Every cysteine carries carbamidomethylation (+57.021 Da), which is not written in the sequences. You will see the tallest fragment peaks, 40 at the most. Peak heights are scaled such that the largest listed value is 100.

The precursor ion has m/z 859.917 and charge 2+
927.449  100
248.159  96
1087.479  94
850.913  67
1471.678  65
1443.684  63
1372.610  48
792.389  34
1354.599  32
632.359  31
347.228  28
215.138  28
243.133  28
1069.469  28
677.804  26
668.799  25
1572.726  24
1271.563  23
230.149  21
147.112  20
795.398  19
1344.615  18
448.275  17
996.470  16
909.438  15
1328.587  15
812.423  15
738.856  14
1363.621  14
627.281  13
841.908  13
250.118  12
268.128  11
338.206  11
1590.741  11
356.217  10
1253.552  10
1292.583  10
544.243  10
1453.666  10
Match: ELLANRDDCPSTVTK (prob. 99%)
Molecular formula: C70H119N21O27S | Share of listed intensity explained: 91% | Cleavages seen: 11 of 14 | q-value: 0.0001 | Protein: Resistin-like gamma (Retnlg, Q8K426) | Position in protein: 43-57 | Order taken from the database: N5-D7, P10-S11
Peak identities: y1 (147.112); a2 (215.138); y2-H2O (230.149); b2 (243.133); y2 (248.159); b3-H2O (338.206); y3 (347.228); b3 (356.217); y4 (448.275); b9 2+ (544.243); b11-H2O 2+ (627.281); y6 (632.359); b12-H2O 2+ (677.804); y13 2+ (738.856); y7 (792.389); y14 2+ (795.398); b7 (812.423); p-H2O 2+ (850.913); b8-H2O (909.438); b8 (927.449); b9-H2O (1069.469); b9 (1087.479); b11-H2O (1253.552); b11 (1271.563); y11 (1292.583); a12 (1344.615); b12-H2O (1354.599); y12 (1363.621); b12 (1372.610); a13 (1443.684); b13-H2O (1453.666); b13 (1471.678); b14 (1572.726)

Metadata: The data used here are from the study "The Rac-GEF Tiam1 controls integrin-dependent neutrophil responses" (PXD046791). Organism of origin: Mus musculus. The proteins underwent trypsin digestion. Setup: Orbitrap Fusion Lumos, HCD.